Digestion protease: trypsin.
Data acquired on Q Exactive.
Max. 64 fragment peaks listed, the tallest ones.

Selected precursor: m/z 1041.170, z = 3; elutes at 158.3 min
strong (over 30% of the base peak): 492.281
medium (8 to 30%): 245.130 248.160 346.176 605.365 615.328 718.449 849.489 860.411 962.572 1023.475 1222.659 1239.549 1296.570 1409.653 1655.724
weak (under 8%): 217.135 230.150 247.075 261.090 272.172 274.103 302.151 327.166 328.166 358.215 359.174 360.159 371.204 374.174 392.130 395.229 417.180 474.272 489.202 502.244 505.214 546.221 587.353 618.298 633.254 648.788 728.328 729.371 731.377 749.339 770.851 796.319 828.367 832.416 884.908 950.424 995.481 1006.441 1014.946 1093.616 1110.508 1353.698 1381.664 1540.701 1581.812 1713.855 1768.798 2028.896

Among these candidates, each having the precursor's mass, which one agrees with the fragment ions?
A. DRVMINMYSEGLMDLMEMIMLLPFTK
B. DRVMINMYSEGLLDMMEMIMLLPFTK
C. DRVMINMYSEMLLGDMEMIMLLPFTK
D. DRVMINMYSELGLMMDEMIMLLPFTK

DRVMINMYSEGLMDLMEMIMLLPFTK, listed as A. Count the b and y ions that match: 31 for A, 26 for B, 23 for C and 21 for D.

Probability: 99%
Annotated peaks: 217.14 -> MI-CO internal, 230.15 -> y2-H2O, 245.13 -> MI internal, 247.08 -> MD internal, 248.16 -> y2, 261.09 -> ME internal, 274.10 -> SEG internal, 302.15 -> GLM internal, 328.17 -> PFT-H2O internal, 346.18 -> PFT internal, 358.22 -> IML internal, 359.17 -> MIN internal, 360.16 -> LMD internal, 371.20 -> b3, 374.17 -> LME internal, 392.13 -> MEM internal, 395.23 -> y3, 417.18 -> GLMD internal, 474.27 -> y4-H2O, 489.20 -> DLME internal, 492.28 -> y4, 502.24 -> b4, 505.21 -> LMEM internal, 587.35 -> y5-H2O, 605.37 -> y5, 615.33 -> b5, 648.79 -> b11^2, 718.45 -> y6, 729.37 -> b6, 770.85 -> b13^2, 828.37 -> b14^2, 832.42 -> a7, 849.49 -> y7, 860.41 -> b7, 884.91 -> b15^2, 950.42 -> b16^2, 962.57 -> y8, 995.48 -> a8, 1006.44 -> b8-NH3, 1014.95 -> b17^2, 1023.48 -> b8, 1093.62 -> y9, 1110.51 -> b9, 1222.66 -> y10, 1239.55 -> b10, 1296.57 -> b11, 1353.70 -> y11, 1381.66 -> a12, 1409.65 -> b12, 1540.70 -> b13, 1581.81 -> y13, 1655.72 -> b14, 1768.80 -> b15, 2028.90 -> b17